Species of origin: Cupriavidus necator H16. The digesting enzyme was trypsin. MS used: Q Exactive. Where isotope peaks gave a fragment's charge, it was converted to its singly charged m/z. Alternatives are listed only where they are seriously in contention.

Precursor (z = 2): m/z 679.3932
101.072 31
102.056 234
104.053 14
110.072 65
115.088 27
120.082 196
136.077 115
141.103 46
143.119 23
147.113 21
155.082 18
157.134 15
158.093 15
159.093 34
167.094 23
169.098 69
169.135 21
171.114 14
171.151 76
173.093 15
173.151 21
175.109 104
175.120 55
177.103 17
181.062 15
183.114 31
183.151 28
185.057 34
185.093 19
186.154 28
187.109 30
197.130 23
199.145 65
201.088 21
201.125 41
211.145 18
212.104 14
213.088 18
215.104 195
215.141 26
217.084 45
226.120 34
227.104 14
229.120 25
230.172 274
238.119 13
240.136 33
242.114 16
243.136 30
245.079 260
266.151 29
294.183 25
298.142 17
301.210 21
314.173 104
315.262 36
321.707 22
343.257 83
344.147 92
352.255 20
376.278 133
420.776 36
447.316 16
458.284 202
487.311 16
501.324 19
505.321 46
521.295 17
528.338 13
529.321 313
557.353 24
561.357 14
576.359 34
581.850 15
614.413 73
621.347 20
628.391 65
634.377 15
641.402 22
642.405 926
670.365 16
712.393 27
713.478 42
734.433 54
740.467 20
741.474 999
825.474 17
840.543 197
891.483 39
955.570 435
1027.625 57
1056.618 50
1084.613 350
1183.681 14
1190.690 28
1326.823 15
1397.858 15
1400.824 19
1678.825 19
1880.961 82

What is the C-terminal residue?
Glycine, written G.

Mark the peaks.
b5 741.474
b4 642.405
b7 955.570
b8 1084.613
b3 529.321
intact tag 230.172
int. DE 245.079
imm. E 102.056
b2 458.284
b6 840.543
int. VD 215.104
y2 175.109
int. VVD 314.173
int. VDE 344.147
b1 343.257
int. VV-CO 171.151
a4 614.413
int. VV 199.145
a8 1056.618
int. DE-CO 217.084
a5 713.478
int. EV-CO 201.125
a1 315.262
int. VD-CO 187.109
int. EV 229.120
a3 501.324
b9 1183.681

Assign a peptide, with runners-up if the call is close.
(tmt)-LDAIVVDEVVG, 99%

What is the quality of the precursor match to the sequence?
The m/z calculates to 679.3924, so the error is +1.1 ppm.

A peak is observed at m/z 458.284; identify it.
m/z: 458.284 | Ion: b2 | Description: the first 2 residues (LD), charge 1+

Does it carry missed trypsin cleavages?
It has none.

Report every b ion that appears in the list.
b1, b2, b3, b4, b5, b6, b7, b8 and b9.